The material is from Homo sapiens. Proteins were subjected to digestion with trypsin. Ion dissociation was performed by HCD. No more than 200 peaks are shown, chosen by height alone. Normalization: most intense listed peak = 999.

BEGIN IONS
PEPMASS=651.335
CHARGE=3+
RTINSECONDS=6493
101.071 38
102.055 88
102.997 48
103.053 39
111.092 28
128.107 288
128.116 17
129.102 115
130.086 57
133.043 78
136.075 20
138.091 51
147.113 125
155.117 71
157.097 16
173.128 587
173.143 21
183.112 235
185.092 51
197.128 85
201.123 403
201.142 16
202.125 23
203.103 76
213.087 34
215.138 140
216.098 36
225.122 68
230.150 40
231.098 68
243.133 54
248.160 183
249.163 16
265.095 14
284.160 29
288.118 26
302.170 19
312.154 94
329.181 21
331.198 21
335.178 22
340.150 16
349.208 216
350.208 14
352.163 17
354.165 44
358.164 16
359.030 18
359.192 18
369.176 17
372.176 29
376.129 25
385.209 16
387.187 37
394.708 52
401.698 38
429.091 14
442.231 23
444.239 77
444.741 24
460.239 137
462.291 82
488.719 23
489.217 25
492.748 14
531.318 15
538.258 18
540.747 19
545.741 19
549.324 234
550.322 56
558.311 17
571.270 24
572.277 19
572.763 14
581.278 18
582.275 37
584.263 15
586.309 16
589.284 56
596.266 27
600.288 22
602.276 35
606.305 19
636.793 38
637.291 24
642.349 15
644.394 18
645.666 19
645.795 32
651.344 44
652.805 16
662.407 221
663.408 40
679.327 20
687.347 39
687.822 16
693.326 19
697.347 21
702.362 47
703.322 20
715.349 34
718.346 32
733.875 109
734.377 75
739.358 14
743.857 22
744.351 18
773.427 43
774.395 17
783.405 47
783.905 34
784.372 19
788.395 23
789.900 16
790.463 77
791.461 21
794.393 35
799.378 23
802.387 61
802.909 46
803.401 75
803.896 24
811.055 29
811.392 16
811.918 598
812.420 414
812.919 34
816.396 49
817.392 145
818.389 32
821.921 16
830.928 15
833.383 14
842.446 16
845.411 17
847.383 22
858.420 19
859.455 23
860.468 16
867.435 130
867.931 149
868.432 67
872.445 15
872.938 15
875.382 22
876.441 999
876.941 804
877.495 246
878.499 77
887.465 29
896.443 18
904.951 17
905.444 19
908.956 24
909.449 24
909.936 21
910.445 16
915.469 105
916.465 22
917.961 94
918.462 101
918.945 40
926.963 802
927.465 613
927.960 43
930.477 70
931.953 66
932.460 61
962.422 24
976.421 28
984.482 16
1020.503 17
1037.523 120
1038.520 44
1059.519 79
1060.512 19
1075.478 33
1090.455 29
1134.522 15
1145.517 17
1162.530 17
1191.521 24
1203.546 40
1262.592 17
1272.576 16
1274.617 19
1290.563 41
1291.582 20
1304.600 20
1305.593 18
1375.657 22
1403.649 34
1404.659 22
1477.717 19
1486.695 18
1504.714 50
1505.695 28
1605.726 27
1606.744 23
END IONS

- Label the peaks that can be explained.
  101.071 (imm. Q) | 102.055 (imm. E) | 129.102 (y1-H2O) | 130.086 (y1-NH3) | 133.043 (imm. C(cam)) | 147.113 (y1) | 157.097 (int. GV) | 173.128 (a2) | 183.112 (b2-H2O) | 185.092 (int. TT-H2O) | 197.128 (int. LT-H2O) | 201.123 (b2) | 202.125 (b2 isotope) | 203.103 (int. TT) | 213.087 (int. TE-H2O) | 215.138 (int. LT) | 216.098 (int. SQ) | 230.150 (y2-H2O) | 231.098 (int. TE) | 248.160 (y2) | 249.163 (y2 isotope) | 288.118 (int. TEG) | 302.170 (a3) | 312.154 (b3-H2O) | 329.181 (int. SQL) | 331.198 (y3-H2O) | 349.208 (y3) | 350.208 (y3 isotope) | 359.192 (a4) | 369.176 (b4-H2O) | 376.129 (int. C(+57.02)SQ) | 387.187 (b4) | 401.698 (b7++) | 462.291 (y4) | 531.318 (y5-H2O) | 538.258 (b9++) | 549.324 (y5) | 550.322 (y5 isotope) | 572.763 (b10-H2O++) | 636.793 (b11-H2O++) | 637.291 (b11-H2O++ isotope) | 644.394 (y6-H2O) | 645.795 (b11++) | 662.407 (y6) | 663.408 (y6 isotope) | 733.875 (y12++) | 734.377 (y12++ isotope) | 774.395 (a7) | 783.405 (y13++) | 783.905 (y13++ isotope) | 784.372 (b7-H2O) | 790.463 (y7) | 791.461 (y7 isotope) | 802.387 (b7) | 802.909 (y14-H2O++) | 803.401 (y14-NH3++) | 803.896 (y14-NH3++ isotope) | 811.918 (y14++) | 812.420 (y14++ isotope) | 812.919 (y14++ 2nd isotope) | 867.435 (y15-H2O++) | 867.931 (y15-H2O++ isotope) | 868.432 (y15-H2O++ 2nd isotope) | 876.441 (y15++) | 876.941 (y15++ isotope) | 877.495 (y8) | 878.499 (y8 isotope) | 915.469 (b8) | 916.465 (b8 isotope) | 917.961 (y16-H2O++) | 918.462 (y16-H2O++ isotope) | 926.963 (y16++) | 927.465 (y16++ isotope) | 927.960 (y16++ 2nd isotope) | 1020.503 (y9-NH3) | 1037.523 (y9) | 1038.520 (y9 isotope) | 1162.530 (b10) | 1272.576 (b11-H2O)

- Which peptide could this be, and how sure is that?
  VTEGVRC(+57.02)IC(+57.02)SQLSLTTK
Assignment confidence: 99%
Lower-ranked matches: none

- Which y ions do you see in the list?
  y1, y2, y3, y4, y5, y6, y7, y8, y9, y12, y13, y14, y15 and y16.

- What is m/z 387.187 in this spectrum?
  m/z 387.187: b4, the first 4 residues (VTEG), charge 1+.